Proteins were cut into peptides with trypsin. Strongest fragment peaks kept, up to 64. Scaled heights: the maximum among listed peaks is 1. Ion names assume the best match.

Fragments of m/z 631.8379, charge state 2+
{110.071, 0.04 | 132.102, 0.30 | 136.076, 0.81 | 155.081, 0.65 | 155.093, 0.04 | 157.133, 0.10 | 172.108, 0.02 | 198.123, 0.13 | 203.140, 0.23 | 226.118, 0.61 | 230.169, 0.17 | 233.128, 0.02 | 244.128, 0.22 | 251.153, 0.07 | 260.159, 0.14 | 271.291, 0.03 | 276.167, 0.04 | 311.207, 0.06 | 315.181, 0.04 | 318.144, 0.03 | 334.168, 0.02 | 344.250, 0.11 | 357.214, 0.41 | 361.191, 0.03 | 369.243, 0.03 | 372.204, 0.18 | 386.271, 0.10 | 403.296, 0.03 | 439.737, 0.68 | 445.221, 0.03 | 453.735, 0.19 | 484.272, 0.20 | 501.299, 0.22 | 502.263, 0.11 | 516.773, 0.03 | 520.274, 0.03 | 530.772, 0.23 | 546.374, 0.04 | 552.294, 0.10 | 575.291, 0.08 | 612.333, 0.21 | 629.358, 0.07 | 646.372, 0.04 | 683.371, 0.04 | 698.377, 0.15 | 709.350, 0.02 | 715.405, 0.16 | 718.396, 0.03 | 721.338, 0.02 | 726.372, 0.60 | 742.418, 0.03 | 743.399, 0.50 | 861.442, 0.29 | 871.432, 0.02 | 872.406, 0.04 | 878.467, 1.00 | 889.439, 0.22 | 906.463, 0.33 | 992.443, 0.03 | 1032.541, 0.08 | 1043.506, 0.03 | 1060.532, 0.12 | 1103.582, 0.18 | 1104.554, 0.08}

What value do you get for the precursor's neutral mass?
1261.661 Da = 2 × (m/z − 1.00728).

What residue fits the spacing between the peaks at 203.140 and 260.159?
The residue mass of glycine (G) is 57.021, which matches the gap of 57.019.

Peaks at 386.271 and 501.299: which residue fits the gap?
They sit 115.028 apart, and that matches aspartate (D) (residue mass 115.027).

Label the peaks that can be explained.
132.102 y1+ +I | 203.140 y2+ +A | 260.159 y3+ +G | 357.214 y4+ +P | 520.274 y5+ +Y | 386.271 b1+ +[TMT6plex]-R | 501.299 b2+ +D | 629.358 b3+ +Q | 743.399 b4+ +N | 372.204 b4++ | 906.463 b5+ +Y | 453.735 b5++ | 502.263 b6++ +P | 1060.532 b7+ +G | 530.772 b7++ | 484.272 b2-NH3+ | 612.333 b3-NH3+ | 726.372 b4-NH3+ | 889.439 b5-NH3+ | 445.221 b5-NH3++ | 1043.506 b7-NH3+ | 715.405 a4+ | 878.467 a5+ | 1032.541 a7+ | 155.081 int PG | 226.118 int PGA | 318.144 int YPG | 136.076 imm Y | 230.169 cleaved tag

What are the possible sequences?
1. [TMT6plex]-RDQNYPGAI: firm, 99%

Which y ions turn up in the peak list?
y1, y2, y3, y4 and y5.